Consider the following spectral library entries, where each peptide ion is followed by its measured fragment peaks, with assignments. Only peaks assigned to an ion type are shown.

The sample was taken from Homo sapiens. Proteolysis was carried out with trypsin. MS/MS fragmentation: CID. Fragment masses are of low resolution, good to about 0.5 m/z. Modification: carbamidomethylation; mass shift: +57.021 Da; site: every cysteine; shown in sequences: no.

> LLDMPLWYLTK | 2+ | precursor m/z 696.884
227.16 8 b2+
342.20 28 b3+
445.27 7 a4+
473.37 11 b4+
524.33 13 y4+
525.40 4 y4+ iso1
688.00 12 prec-H2O++
710.45 6 y5+
823.61 11 y6+
869.57 7 b7+
920.60 100 y7+
921.59 44 y7+ iso1
1051.62 21 y8+
1052.70 6 y8+ iso1
1166.65 67 y9+
1167.71 33 y9+ iso1
Probability correct: 99%